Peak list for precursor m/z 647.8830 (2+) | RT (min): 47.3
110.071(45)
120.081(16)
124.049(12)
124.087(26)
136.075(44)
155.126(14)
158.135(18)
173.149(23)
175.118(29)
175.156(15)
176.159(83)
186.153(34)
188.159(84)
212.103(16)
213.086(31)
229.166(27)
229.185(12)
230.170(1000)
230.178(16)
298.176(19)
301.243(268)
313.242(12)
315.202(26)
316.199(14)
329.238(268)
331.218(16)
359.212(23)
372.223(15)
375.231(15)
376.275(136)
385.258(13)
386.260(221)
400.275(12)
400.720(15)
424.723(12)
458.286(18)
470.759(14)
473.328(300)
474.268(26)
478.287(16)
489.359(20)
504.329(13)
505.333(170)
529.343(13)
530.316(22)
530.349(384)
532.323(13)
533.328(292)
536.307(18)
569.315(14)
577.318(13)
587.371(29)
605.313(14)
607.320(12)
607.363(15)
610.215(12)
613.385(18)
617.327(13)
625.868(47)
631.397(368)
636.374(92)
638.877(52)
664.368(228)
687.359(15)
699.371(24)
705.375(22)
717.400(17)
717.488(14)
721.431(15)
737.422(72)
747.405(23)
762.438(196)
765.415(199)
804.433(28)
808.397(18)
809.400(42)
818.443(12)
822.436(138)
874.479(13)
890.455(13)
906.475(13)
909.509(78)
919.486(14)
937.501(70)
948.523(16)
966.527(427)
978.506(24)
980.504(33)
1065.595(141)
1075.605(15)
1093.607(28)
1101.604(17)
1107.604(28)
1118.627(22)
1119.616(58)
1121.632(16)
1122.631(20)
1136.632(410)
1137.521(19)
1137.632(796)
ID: (tmt)-VGFMTGPK(tmt)
Confidence: 99%
PTMs: a TMT 6/10/11-plex tag on the N-terminus and a TMT 6/10/11-plex tag on K8; Monoisotopic mass: 1293.7521 Da; Mass error: -0.5 ppm; Intensity explained: 63%; Cleavages seen: 7 of 7; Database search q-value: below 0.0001; Protein match: Kynurenine/alpha-aminoadipate aminotransferase, mitochondrial (Aadat, Q9WVM8); Protein positions: 271-278; Organism: Mus musculus; Measured neutral mass: 1293.751 Da
Matched peaks:
120.081: F immonium
230.170: cleaved tag
301.243: a(1)
316.199: y(4) 2+
329.238: b(1)
376.275: y(1)
386.260: b(2)
473.328: y(2)
505.333: a(3)
530.349: y(3)
533.328: b(3)
613.385: y(4)-H2O
631.397: y(4)
636.374: a(4)
638.877: precursor-H2O 2+
664.368: b(4)
737.422: a(5)
747.405: b(5)-H2O
762.438: y(5)
765.415: b(5)
804.433: b(6)-H2O
822.436: b(6)
909.509: y(6)
919.486: b(7)
948.523: y(7)-H2O
966.527: y(7)

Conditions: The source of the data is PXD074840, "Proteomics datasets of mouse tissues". Organism: Mus musculus. The sample: strain: C57BL/6N; sex: male and female mixed in TMT set. The proteins had been digested by trypsin. Instrument used: Orbitrap Exploris 240. Fragmentation used: HCD.